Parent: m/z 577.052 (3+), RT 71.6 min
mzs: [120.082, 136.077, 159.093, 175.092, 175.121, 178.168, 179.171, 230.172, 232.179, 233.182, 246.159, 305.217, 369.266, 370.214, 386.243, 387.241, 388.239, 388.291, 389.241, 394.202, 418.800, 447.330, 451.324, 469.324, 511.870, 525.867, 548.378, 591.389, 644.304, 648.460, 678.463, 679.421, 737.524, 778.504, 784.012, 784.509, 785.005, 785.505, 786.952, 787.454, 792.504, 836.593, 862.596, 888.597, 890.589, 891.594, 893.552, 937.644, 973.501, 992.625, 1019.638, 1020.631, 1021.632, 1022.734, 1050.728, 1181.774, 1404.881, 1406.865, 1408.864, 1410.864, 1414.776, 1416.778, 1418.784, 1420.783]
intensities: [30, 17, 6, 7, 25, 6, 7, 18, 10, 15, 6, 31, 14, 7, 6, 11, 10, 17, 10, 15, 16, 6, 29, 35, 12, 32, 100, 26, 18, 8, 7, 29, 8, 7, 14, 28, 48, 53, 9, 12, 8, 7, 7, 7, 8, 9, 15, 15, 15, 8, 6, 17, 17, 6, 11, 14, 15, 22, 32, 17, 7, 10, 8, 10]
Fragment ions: 305.217 (whole tag), 369.266 (b1^2), 388.239 (y4-NH3^2), 451.324 (y1), 469.324 (b3^2), 525.867 (b4^2), 548.378 (y2), 591.389 (b5^2), 679.421 (y3), 737.524 (b1), 792.504 (y4), 937.644 (b3), 992.625 (y6), 1022.734 (a4), 1050.728 (b4), 1181.774 (b5)
Matches:
* [+304.2071]-K[+304.2071]SILMPK[+304.2071] (prob. 55%)
* [+304.2071]-K[+304.2071]SIMLPK[+304.2071] (prob. 20%)
* something else (prob. 25%)

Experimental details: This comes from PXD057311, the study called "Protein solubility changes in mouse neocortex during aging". Sample: Mus musculus. The study examines how protein solubility changes in mouse neocortex during aging, profiling the insoluble proteome (insolubilome) as a readout of proteostasis. Neocortex tissue fractions from mice of different ages were labelled with 18-plex TMT, pooled and fractionated, so every run contains all conditions. Sample details: run type: fraction series; material: neocortex; fraction: basic pH fraction 42. The peptides result from digestion with trypsin. Run on Orbitrap Exploris 480, fragmented with HCD.